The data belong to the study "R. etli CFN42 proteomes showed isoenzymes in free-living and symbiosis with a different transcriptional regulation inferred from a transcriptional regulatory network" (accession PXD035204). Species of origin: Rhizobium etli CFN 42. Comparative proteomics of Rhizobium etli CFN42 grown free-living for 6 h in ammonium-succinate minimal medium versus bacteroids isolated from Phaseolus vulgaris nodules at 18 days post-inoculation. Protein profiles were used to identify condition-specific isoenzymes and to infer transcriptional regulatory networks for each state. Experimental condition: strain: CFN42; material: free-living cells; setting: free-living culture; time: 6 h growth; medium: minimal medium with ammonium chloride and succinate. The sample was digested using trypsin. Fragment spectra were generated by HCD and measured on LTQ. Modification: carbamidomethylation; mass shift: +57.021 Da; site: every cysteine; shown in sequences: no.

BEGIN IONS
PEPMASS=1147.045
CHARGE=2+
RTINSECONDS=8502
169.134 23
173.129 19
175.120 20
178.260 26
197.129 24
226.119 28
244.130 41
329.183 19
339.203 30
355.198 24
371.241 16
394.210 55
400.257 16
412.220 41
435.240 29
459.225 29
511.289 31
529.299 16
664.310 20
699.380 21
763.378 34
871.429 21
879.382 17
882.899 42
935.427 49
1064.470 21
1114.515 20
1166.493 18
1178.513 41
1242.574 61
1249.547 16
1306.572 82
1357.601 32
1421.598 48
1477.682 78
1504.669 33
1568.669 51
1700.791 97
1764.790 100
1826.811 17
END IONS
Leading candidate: GVSIATPVFDGANEGDVNDM(ox)LR
Est. probability: 0.99
Competing matches: -
Mods: oxidation on M20
Chemical formula: C96H153N27O36S
Matched intensity: 77%
Cleavages seen: 13 of 21
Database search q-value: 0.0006
Taxon: Rhizobium etli
Precursor neutral mass: 2292.075 Da
Fragment ions: 175.120 [y1 +R] | 435.240 [y3 +M(ox)L] | 664.310 [y5 +ND] | 763.378 [y6 +V] | 935.427 [y8 +GD] | 1064.470 [y9 +E] | 1178.513 [y10 +N] | 1249.547 [y11 +A] | 1306.572 [y12 +G] | 1421.598 [y13 +D] | 1568.669 [y14 +F] | 1764.790 [y16 +PV] | 882.899 [y16++] | 244.130 [b3 +GVS] | 529.299 [b6 +IAT] | 371.241 [y3-CH4SO] | 699.380 [y6-CH4SO] | 871.429 [y8-CH4SO] | 1114.515 [y10-CH4SO] | 1242.574 [y12-CH4SO] | 1357.601 [y13-CH4SO] | 1504.669 [y14-CH4SO] | 1700.791 [y16-CH4SO] | 226.119 [b3-H2O] | 339.203 [b4-H2O] | 511.289 [b6-H2O] | 169.134 [internal-PV-CO] | 197.129 [internal-PV] | 459.225 [internal-PVFD]